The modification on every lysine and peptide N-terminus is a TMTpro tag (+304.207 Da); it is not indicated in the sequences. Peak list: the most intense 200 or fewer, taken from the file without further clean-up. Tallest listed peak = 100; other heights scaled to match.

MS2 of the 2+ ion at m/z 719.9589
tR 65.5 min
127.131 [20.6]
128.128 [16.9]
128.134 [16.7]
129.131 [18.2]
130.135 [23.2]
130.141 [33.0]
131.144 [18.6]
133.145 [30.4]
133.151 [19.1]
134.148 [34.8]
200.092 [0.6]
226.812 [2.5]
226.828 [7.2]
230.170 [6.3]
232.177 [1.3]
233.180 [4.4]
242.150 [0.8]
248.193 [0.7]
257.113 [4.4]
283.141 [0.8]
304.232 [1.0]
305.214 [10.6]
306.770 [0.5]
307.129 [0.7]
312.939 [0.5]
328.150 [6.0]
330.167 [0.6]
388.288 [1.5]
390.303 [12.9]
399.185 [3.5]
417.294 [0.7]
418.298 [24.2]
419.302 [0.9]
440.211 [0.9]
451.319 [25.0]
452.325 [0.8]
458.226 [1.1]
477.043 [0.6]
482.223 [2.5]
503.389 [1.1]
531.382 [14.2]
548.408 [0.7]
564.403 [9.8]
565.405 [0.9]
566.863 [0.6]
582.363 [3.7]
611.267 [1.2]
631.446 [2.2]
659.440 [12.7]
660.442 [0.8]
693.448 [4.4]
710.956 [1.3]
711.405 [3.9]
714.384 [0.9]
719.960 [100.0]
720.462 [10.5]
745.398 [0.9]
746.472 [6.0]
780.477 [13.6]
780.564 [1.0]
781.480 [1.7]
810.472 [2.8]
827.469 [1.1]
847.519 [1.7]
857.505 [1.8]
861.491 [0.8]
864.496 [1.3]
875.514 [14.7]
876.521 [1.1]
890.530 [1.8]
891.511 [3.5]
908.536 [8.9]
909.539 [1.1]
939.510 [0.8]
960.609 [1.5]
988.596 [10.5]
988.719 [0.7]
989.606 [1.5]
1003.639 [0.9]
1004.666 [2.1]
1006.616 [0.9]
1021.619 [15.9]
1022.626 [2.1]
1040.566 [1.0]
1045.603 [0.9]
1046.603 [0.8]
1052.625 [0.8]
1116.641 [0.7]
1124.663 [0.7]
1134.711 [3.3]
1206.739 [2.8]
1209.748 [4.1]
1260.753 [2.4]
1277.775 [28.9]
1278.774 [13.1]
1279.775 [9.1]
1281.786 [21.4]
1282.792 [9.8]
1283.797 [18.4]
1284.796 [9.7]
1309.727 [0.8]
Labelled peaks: 127.131 reporter ion, 128.128 reporter ion, 128.134 reporter ion, 129.131 reporter ion, 130.135 reporter ion, 130.141 reporter ion, 131.144 reporter ion, 133.145 reporter ion, 133.151 reporter ion, 134.148 reporter ion, 242.150 int LQ, 305.214 tag ion, 330.167 int SEI, 390.303 a1, 418.298 b1, 419.302 b1 13C, 451.319 y1, 452.325 y1 13C, 458.226 int LQSE, 503.389 a2, 531.382 b2, 564.403 y2, 565.405 y2 13C, 631.446 a3, 659.440 b3, 660.442 b3 13C, 693.448 y3, 710.956 parent-H2O++, 719.960 parent++, 720.462 parent++ 13C, 746.472 b4, 780.477 y4, 781.480 y4 13C, 847.519 a5, 857.505 b5-H2O, 875.514 b5, 876.521 b5 13C, 890.530 y5-H2O, 891.511 y5-NH3, 908.536 y5, 909.539 y5 13C, 960.609 a6, 988.596 b6, 989.606 b6 13C, 1021.619 y6, 1022.626 y6 13C
Proposed peptides:
#1 ILQSEIK 99%
Elemental formula: C53[13C]14H117N11[15N]4O18
Calculated monoisotopic mass: 1437.9052 Da
Precursor error: -1.4 ppm
Bond coverage: 6 of 6
From protein: Survival protein SurA (surA, Q6MRQ7)
Residues: 71-77
Precursor neutral mass: 1437.903 Da

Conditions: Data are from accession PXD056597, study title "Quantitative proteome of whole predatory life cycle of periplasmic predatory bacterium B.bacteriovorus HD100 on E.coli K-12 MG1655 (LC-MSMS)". Sampled organism(s): Bdellovibrio bacteriovorus HD100. Recorded for this sample: strain: HD100 and K-12 MG1655; material: cell pellet; genotype: wild type; medium: Ca/HEPES buffer. Digestion of the proteins employed trypsin. Instrument used: Orbitrap Fusion Lumos.